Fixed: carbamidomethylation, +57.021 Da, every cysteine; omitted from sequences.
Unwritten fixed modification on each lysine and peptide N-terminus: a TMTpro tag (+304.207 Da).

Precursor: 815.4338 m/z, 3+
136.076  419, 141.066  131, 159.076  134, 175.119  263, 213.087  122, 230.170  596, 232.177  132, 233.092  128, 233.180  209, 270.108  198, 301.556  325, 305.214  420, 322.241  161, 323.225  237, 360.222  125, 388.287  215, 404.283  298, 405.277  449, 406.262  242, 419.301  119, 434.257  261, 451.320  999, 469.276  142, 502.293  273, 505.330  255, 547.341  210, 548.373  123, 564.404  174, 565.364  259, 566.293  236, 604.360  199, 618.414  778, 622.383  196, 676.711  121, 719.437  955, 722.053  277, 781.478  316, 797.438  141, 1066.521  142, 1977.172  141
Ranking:
  VTIYSQAADGTEGQPGNK	90%
PTMs: only the fixed ones | Molecular formula: C93[13C]14H172N24[15N]4O36 | Explained intensity: 48% | Bond coverage: 8 of 17 | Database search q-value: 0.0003 | Neutral mass: 2443.280 Da | Residues whose order the peaks leave open: S5-Q14
Peak labels:
* 136.076 = Y immonium
* 141.066 = internal-GT-H2O
* 159.076 = internal-GT
* 305.214 = cleaved tag
* 360.222 = y4 2+
* 404.283 = b1
* 451.320 = y1
* 505.330 = b2
* 565.364 = y2
* 618.414 = b3
* 622.383 = y3
* 719.437 = y4
* 781.478 = b4

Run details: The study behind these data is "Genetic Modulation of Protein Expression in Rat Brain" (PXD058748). The biological source of the sample is Rattus norvegicus. Experimental condition: material: whole brain. enzyme=trypsin. Instrument and fragmentation method: Orbitrap Fusion, HCD.